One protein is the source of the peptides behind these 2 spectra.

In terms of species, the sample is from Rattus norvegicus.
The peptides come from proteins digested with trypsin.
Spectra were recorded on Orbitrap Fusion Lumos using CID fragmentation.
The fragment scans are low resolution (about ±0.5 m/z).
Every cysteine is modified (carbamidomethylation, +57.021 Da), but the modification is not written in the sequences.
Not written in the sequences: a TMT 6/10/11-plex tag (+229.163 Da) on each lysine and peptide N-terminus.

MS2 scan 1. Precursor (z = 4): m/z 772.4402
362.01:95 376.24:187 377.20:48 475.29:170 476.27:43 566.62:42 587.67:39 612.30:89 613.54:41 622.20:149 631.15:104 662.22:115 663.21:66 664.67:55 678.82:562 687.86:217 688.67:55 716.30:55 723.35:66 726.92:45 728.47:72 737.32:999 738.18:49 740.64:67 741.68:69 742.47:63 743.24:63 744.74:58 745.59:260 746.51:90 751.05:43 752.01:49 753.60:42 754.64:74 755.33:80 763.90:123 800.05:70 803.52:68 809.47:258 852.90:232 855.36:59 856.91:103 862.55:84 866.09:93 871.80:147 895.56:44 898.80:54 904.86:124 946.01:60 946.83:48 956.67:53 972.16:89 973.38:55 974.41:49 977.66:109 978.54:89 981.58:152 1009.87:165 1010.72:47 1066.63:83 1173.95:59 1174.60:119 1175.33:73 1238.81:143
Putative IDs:
1. FGLDLKLEDTLWAGLTDQHVK (almost certain)
Peak annotations:
376.24: y1
475.29: y2
476.27: y2 13C
612.30: y3
662.22: b4
663.21: b4 13C
678.82: b8-H2O^2
687.86: b8^2
723.35: y4-NH3
745.59: b9^2
809.47: y17^3
852.90: b11^2
855.36: y5
856.91: y13^2
871.80: b19^3
956.67: y6
972.16: b13-H2O^2
1009.87: b14^2
1174.60: b17^2

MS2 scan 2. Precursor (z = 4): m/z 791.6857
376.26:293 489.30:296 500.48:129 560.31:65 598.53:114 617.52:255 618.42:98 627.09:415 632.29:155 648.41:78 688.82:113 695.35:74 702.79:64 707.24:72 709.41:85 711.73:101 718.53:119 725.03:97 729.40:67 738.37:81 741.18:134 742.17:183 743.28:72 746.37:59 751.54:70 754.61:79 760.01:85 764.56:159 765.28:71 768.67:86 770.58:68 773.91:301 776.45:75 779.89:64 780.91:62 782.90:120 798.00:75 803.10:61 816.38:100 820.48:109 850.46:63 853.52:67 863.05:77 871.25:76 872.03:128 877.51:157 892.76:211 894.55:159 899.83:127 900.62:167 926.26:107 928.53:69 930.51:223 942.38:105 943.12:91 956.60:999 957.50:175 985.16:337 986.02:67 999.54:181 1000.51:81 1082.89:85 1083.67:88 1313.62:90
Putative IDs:
1. VVGYFVSGCDPAIM[Oxidation]GIGPVPAITGALK (almost certain)
Peak annotations:
376.26: y1
489.30: y2
500.48: y8^2
560.31: y3
598.53: y10^2
617.52: y4
618.42: y4 13C
627.09: y11^2
648.41: b4
718.53: y5
776.45: y14-H2O^2
798.00: b13^2
877.51: y16^2
894.55: b6
899.83: b15^2
926.26: y17^2
956.60: b16^2
985.16: b17^2
999.54: y8
1000.51: y8 13C
1313.62: b10

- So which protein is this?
  3-ketoacyl-CoA thiolase, mitochondrial (Acaa2, P13437).

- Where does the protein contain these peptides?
  FGLDLKLEDTLWAGLTDQHVK (138-158), VVGYFVSGCDPAIMGIGPVPAITGALK (279-305).

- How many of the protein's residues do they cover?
  Residue count: 48 covered of 397 total (12%).